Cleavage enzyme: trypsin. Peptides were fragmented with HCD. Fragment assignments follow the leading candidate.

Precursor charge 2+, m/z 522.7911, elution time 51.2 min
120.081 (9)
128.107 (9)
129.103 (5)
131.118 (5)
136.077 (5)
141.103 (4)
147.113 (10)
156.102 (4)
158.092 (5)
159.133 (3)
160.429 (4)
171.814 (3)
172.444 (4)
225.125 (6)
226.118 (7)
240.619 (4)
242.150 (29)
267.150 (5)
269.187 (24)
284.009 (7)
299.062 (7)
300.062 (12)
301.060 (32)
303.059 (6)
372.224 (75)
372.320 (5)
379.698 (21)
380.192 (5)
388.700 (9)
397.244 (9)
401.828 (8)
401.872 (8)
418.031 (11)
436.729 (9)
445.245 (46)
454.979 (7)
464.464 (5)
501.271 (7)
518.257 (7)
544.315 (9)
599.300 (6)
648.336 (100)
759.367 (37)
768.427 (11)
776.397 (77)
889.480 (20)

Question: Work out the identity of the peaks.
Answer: 648.34 = y5, 776.40 = y6, 372.22 = y3, 445.25 = y7^2, 759.37 = y6-NH3, 242.15 = int IQ, 269.19 = b2, 379.70 = y6-H2O^2, 889.48 = y7, 147.11 = y1, 436.73 = y7-NH3^2, 388.70 = y6^2, 120.08 = imm(F), 128.11 = a1, 397.24 = b3, 544.32 = b4, 226.12 = int PQ, 501.27 = y4, 129.10 = y1-H2O, 380.19 = y6-NH3^2, 156.10 = b1

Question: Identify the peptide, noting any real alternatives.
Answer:
1. (ac)-LIQFEPQK (99%)

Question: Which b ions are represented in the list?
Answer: b1, b2, b3 and b4.

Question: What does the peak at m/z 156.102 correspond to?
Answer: The peak at m/z 156.102 comes from b1, that is, the first residue (L), charge 1+.